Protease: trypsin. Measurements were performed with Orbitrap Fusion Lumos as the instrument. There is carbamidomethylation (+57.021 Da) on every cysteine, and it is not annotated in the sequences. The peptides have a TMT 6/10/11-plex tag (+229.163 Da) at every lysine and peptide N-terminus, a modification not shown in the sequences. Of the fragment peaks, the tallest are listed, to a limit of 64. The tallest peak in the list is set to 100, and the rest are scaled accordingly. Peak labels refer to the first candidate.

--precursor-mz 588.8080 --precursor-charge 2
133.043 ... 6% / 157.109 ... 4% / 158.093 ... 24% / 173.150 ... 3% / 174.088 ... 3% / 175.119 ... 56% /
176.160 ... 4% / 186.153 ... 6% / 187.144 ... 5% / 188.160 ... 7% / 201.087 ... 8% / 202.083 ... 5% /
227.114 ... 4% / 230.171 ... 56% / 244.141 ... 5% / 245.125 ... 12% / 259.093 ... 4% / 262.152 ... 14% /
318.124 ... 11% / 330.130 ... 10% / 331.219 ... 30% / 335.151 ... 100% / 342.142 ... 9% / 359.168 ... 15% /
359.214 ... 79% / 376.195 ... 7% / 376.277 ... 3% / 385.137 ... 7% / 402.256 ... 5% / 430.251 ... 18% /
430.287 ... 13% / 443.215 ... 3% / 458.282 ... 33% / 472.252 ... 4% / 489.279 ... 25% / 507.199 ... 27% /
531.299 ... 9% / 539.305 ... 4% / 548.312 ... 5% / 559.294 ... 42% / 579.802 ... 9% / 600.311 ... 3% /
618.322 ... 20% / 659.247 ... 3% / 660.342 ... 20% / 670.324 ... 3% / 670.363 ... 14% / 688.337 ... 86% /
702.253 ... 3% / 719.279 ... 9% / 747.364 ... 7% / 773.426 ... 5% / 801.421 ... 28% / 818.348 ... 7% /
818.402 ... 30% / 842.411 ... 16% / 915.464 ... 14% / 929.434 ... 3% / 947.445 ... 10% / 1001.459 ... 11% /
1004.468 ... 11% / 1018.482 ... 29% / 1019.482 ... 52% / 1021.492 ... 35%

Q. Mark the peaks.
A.
* 175.119 = y1+ +R
* 262.152 = y2+ +S
* 376.195 = y3+ +N
* 489.279 = y4+ +L
* 618.322 = y5+ +E
* 747.364 = y6+ +E
* 818.402 = y7+ +A
* 359.214 = b1+ +E
* 430.251 = b2+ +A
* 559.294 = b3+ +E
* 688.337 = b4+ +E
* 801.421 = b5+ +L
* 915.464 = b6+ +N
* 157.109 = y1-H2O+
* 158.093 = y1-NH3+
* 244.141 = y2-H2O+
* 245.125 = y2-NH3+
* 359.168 = y3-NH3+
* 472.252 = y4-NH3+
* 600.311 = y5-H2O+
* 670.324 = b4-H2O+
* 331.219 = a1+
* 402.256 = a2+
* 531.299 = a3+
* 660.342 = a4+
* 773.426 = a5+
* 579.802 = precursor-H2O++
* 174.088 = internal-NS-CO
* 201.087 = internal-AE
* 202.083 = internal-NS
* 259.093 = internal-EE
* 330.130 = internal-AEE
* 443.215 = internal-AEEL
* 230.171 = whole tag

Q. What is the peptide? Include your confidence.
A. EAEELNSR [almost certain, 99%]
Likely also present: EVPDGDCR/2 at m/z 588.78, with y2+ 335.151, b2+ 458.282, y4+ 507.199, b4+ 670.363, y6+ 719.279, y7+ 818.348, b6+ 842.411